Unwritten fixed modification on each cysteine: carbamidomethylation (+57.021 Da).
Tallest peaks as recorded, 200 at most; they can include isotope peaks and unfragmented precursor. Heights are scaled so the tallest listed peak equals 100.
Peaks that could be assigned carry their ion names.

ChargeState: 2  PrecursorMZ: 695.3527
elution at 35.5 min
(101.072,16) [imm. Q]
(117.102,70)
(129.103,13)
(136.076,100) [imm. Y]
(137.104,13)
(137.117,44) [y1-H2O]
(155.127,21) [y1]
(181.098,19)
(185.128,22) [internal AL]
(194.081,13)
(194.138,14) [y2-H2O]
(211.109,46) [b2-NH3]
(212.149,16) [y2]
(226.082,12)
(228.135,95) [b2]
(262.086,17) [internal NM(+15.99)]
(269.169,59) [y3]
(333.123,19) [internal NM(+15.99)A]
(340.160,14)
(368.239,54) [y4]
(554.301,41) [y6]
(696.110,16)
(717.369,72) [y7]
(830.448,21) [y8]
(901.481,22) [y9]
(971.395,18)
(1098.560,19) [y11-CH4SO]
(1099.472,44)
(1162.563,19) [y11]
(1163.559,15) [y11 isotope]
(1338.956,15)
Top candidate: VQNM(+15.99)ALYADVGGK(+8.01) (0.99)
Formula: C53[13C]6H96N14[15N]2O20S
Monoisotopic mass: 1388.6849 Da
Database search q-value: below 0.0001
From protein: Translocon-associated protein subunit delta (SSR4, P51571)
Neutral mass: 1388.691 Da
Order not shown by the fragments: V1-Q2, N3-M4, A8-D9

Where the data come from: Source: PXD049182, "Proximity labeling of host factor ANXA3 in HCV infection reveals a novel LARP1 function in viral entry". Conditions of this sample: organism: Homo sapiens; hepatitis C virus; strain: Huh7.5; material: cell lysate streptavidin pull-down; extract: biotinylated proteins, streptavidin enrichment, in-gel trypsin digest. Protein digestion was performed with trypsin. The measurements used Q Exactive as the mass spectrometer and HCD for fragmentation.